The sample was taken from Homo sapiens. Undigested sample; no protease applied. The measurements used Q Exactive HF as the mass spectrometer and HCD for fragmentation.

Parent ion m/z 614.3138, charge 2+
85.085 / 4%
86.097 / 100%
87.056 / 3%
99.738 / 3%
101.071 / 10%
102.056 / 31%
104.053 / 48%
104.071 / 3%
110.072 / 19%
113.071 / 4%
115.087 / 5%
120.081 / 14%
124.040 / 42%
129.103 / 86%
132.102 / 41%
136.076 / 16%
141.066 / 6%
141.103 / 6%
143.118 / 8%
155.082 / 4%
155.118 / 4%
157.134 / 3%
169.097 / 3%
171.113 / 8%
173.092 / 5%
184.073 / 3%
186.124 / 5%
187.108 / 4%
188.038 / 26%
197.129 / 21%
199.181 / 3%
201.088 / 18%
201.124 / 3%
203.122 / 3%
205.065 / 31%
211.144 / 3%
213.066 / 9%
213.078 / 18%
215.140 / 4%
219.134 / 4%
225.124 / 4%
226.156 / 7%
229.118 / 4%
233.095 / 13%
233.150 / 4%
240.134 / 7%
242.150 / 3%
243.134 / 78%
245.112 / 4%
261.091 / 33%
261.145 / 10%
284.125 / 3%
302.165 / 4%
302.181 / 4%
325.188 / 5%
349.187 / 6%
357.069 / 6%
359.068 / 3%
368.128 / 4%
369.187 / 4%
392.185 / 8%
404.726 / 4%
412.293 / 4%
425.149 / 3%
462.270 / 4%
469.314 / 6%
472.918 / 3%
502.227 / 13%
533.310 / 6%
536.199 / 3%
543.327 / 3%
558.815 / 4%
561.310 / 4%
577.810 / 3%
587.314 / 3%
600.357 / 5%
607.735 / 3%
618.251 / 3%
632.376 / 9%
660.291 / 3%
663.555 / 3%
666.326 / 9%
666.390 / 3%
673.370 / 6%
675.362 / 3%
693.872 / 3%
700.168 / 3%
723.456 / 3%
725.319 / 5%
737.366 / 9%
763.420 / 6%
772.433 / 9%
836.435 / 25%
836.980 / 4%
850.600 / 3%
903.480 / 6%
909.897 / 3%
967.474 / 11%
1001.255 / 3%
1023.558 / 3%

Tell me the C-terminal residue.
Leucine or isoleucine, i.e. L/I.

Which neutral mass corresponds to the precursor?
The calculation (m/z − 1.00728) × 2 returns 1226.613 Da.

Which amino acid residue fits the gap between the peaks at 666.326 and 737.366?
The spacing comes out at 71.040. That corresponds to alanine (A), residue mass 71.037.

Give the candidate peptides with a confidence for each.
#1 GM[Oxidation]YGKIAVMEL [secure]

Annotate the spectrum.
86.097: Imm-L/I | 102.056: Imm-E | 104.053: Imm-M | 132.102: y1+ | 136.076: Imm-Y | 141.066: b2-CH4SO+ | 205.065: b2+ | 243.134: y2-H2O+ | 261.145: y2+ | 349.187: internal-YGK | 368.128: b3+ | 369.187: b7++ | 392.185: y3+ | 412.293: internal-KIAV | 425.149: b4+ | 462.270: internal-YGKI | 666.326: b6+ | 673.370: b7-CH4SO+ | 737.366: b7+ | 772.433: b8-CH4SO+ | 836.435: b8+ | 903.480: b9-CH4SO+ | 967.474: b9+ | 1023.558: y9+